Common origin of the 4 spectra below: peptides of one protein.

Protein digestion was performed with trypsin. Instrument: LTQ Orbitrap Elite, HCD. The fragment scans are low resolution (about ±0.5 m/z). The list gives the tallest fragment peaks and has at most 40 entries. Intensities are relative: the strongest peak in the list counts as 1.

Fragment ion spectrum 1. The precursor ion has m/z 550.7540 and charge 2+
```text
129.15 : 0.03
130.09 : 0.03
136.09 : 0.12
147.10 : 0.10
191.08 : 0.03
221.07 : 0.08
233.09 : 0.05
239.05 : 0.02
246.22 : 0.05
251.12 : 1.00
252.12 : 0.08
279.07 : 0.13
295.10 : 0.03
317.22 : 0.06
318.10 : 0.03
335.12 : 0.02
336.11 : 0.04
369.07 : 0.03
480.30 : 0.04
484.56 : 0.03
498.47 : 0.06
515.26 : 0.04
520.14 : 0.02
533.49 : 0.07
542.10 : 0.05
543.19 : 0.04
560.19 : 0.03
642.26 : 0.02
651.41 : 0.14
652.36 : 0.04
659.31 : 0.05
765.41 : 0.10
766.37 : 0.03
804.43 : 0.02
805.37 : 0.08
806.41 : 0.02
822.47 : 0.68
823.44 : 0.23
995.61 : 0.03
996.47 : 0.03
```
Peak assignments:
ion	m/z
a(2)	251.12
y(8)	822.47
y(8) M+1	823.44
y(6)	651.41
b(2)	279.07
Y immonium	136.09
y(7)	765.41
y(1)	147.10
y(8)-NH3	805.37
y(3)	317.22
y(2)	246.22
y(4)	480.30
y(6) M+1	652.36
b(3)	336.11
y(1)-H2O	129.15
y(8)-NH3 M+1	806.41
y(8)-H2O	804.43
Assignment: DYGNGNYAVK (confident)

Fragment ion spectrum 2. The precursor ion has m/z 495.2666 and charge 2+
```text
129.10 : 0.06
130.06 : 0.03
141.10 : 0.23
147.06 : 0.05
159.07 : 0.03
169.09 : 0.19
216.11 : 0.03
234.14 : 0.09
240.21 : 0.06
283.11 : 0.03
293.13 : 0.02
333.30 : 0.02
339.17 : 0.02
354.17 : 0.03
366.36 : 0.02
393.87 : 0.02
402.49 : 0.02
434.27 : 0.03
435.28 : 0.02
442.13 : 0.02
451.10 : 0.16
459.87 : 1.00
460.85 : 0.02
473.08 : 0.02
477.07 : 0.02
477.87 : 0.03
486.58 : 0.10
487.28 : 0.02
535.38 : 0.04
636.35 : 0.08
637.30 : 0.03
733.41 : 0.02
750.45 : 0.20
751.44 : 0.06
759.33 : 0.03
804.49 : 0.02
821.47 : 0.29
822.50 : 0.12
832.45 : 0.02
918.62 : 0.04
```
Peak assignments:
ion	m/z
y(9)^2+	459.87
y(8)	821.47
a(2)	141.10
y(7)	750.45
b(2)	169.09
y(8) M+1	822.50
prec-H2O^2+	486.58
y(2)	234.14
y(6)	636.35
y(7) M+1	751.44
b(3)	240.21
y(1)-H2O	129.10
y(1)	147.06
y(5)	535.38
y(9)	918.62
b(4)	354.17
y(4)	434.27
y(2)-H2O	216.11
y(6) M+1	637.30
y(3)	333.30
y(8)-NH3	804.49
y(7)-NH3	733.41
Assignment: APANTTTVSK (confident)

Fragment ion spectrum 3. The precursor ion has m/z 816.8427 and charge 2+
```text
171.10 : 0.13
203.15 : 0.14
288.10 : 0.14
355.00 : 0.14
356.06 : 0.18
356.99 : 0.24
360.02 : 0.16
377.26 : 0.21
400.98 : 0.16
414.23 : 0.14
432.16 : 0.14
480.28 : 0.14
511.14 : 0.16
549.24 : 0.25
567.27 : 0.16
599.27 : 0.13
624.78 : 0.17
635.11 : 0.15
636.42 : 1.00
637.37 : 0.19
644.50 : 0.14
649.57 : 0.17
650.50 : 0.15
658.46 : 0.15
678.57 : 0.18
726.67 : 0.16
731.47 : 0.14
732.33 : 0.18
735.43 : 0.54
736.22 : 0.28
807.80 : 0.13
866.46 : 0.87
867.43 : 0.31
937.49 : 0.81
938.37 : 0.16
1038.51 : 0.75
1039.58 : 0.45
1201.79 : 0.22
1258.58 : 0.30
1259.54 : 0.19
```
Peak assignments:
ion	m/z
y(6)	636.42
y(8)	866.46
y(9)	937.49
y(10)	1038.51
y(7)	735.43
y(10) M+1	1039.58
y(8) M+1	867.43
y(12)	1258.58
y(5)	549.24
y(3)	377.26
y(6) M+1	637.37
y(12) M+1	1259.54
a(6)	567.27
y(9) M+1	938.37
a(2)	203.15
b(5)-H2O	414.23
b(3)	288.10
b(5)	432.16
prec-H2O^2+	807.80
Assignment: DDGSGYTAMVSGDTTR (confident)

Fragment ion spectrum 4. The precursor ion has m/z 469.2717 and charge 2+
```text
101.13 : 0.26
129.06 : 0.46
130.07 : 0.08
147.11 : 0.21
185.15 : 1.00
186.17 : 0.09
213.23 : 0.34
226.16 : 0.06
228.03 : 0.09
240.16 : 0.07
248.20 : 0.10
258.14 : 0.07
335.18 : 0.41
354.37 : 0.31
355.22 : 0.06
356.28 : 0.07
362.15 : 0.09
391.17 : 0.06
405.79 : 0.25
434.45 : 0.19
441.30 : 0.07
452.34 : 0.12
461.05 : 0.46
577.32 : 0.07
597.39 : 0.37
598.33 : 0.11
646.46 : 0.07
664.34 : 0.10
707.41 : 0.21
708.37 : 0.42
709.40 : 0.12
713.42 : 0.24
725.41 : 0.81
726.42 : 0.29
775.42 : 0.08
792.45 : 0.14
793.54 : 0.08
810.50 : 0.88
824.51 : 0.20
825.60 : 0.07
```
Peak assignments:
ion	m/z
a(2)	185.15
y(6)	725.41
y(1)-H2O	129.06
y(6)-NH3	708.37
y(3)	335.18
y(5)	597.39
b(2)	213.23
y(6) M+1	726.42
y(6)-H2O	707.41
y(1)	147.11
y(7)	824.51
y(4)	434.45
y(6)-NH3 M+1	709.40
y(5) M+1	598.33
y(2)	248.20
y(7) M+1	825.60
Assignment: LVQYVSTK (confident)

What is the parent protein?
Fibronectin, type III (Ccel_0276, B8I583, Ruminiclostridium cellulolyticum).